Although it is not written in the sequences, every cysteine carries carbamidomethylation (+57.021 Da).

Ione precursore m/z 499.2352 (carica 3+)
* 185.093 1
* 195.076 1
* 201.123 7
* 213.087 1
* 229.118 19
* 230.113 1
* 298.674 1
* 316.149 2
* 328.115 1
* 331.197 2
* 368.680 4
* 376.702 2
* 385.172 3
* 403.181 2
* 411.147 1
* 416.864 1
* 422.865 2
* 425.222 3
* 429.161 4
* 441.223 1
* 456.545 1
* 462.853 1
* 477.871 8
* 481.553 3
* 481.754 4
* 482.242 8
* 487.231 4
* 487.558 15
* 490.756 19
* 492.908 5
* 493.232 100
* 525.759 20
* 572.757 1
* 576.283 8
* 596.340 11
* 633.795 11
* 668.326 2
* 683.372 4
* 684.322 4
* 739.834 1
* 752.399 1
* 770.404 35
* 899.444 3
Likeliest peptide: QTDTSNLSARSCR
Assignment confidence: 99%
Theoretical neutral mass: 1494.6845 Da; Bond coverage: 7 of 12; Precursor neutral mass: 1494.684 Da; Residues whose order the peaks leave open: S8-R13
Ion assignments: {"493.232": "precursor-H2O(3+)", "525.759": "y9(2+)", "633.795": "y11(2+)", "482.242": "y8(2+)", "576.283": "y10(2+)", "201.123": "internal LS", "429.161": "b4-NH3", "368.680": "y6(2+)", "684.322": "y12(2+)", "425.222": "y7(2+)", "422.865": "y11(3+)", "213.087": "b2-NH3", "230.113": "b2", "328.115": "b3-NH3"}

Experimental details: Recorded for this sample: run type: standard. Precursor fragmentation: HCD. Source: synthetic peptides.